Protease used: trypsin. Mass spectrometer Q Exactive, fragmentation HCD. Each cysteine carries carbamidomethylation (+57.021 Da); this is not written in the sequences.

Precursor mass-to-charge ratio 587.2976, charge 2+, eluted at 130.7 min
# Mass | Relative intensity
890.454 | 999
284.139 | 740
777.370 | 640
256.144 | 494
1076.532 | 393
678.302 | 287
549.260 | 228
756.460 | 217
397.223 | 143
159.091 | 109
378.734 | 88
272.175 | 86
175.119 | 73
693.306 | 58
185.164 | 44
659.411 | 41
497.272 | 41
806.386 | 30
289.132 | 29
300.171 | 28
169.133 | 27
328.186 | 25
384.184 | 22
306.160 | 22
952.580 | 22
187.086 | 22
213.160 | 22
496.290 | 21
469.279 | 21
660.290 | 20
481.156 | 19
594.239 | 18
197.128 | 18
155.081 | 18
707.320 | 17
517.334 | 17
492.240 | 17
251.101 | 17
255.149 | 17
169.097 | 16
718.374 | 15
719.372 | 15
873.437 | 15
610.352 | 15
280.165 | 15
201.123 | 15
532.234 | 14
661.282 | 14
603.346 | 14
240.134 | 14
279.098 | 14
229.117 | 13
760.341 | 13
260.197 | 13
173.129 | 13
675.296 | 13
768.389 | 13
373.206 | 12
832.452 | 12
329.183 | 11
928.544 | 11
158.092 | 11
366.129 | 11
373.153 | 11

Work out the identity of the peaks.
* 175.119 = y1
* 306.160 = y2
* 492.240 = y3
* 549.260 = y4
* 678.302 = y5
* 777.370 = y6
* 890.454 = y7
* 1076.532 = y8
* 284.139 = b2
* 397.223 = b3
* 496.290 = b4
* 158.092 = y1-NH3
* 289.132 = y2-NH3
* 532.234 = y4-NH3
* 660.290 = y5-H2O
* 661.282 = y5-NH3
* 760.341 = y6-NH3
* 256.144 = a2
* 185.164 = internal IV-CO
* 201.123 = internal VE-CO
* 213.160 = internal IV
* 229.117 = internal VE
* 272.175 = internal WI-CO
* 300.171 = internal WI
* 373.153 = internal EGW
* 159.091 = Imm-W

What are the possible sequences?
PWIVEGWMR, probability 99%

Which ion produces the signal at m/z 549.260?
The signal at m/z 549.260 corresponds to y4, namely the last 4 residues (GWMR), charge 1+.